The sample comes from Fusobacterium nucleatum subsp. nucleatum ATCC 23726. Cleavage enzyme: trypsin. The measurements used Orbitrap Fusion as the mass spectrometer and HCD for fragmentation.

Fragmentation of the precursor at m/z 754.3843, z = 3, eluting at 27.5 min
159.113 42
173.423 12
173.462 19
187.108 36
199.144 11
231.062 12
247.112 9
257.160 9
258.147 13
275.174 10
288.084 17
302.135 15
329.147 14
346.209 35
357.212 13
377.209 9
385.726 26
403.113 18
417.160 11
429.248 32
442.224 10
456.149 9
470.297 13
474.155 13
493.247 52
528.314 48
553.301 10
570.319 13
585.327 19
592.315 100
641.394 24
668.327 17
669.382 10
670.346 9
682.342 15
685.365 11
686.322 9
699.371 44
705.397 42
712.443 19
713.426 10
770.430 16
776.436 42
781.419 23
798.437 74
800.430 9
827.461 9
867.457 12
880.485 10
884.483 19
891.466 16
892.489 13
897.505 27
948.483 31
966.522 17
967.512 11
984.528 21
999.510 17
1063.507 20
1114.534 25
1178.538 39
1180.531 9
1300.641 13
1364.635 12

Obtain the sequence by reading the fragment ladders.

Precursor record: m/z 754.3843 | charge 3+ | neutral mass 2260.131 Da.

From the C-terminus, the y series, with water plus one proton (19.018) as its origin:
y2 275.174: +256.156 = possibly K + Q (order not shown)
y3 346.209: +71.035 = A
y4 493.247: +147.038 = M(+15.99)
y5 592.315: +99.068 = V
y6 705.397: +113.082 = L/I
y7 776.436: +71.039 = A
y8 891.466: +115.030 = D
y9 948.483: +57.017 = G
y10 1063.507: +115.024 = D
y11 1178.538: +115.031 = D
y? 1364.635: +186.097 = possibly W, or S + V (order not shown)
How far from the last y ion to MH+? 896.50 = an unread stretch

b series (read from the N-terminus; start 1.007, a proton):
b? 357.212: +356.205 = an unread stretch
b? 470.297: +113.085 = L/I
b? 585.327: +115.030 = D
b? 699.371: +114.044 = N
b? 798.437: +99.066 = V
b? 897.505: +99.068 = V
b? 984.528: +87.023 = S

The complement of y 1178.538 lies 99.08 from b 984.528: V

That gives <gap 356.205>LDNVVSVDDGDALVM(ox)A<gap 256.156>; these steps do not settle the rest. I and L are not distinguished.

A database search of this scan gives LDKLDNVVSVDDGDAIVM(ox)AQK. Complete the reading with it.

356.205: LDK, 356.206 by calculation
256.156: QK, 256.154 by calculation
Total: 2260.126 Da calculated, 2260.131 Da from the precursor.

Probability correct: 0.99
Peak annotations:
y5 592.315
b7 798.437
y4 493.247
y5-CH4SO 528.314
b6 699.371
y6 705.397
internal-VS-CO 159.113
y7 776.436
y11 1178.538
internal-VS 187.108
y3 346.209
y4-CH4SO 429.248
y9 948.483
b8 897.505
y11-CH4SO 1114.534
b7-NH3 781.419
b9 984.528
y10 1063.507
y9-CH4SO 884.483
b5 585.327
internal-DDGD 403.113
internal-DDG 288.084
b9-H2O 966.522
y10-CH4SO 999.510
y8 891.466
b6-NH3 682.342
internal-SVD 302.135
internal-DNV 329.147
y13-CH4SO 1300.641
y2-NH3 258.147
b3 357.212
b4 470.297
y13 1364.635
internal-DD 231.062
internal-VV 199.144
b9-NH3 967.512
internal-SVDD 417.160
y2 275.174
b8-NH3 880.485
internal-VM(ox) 247.112
y2-H2O 257.160
y8-CH4SO 827.461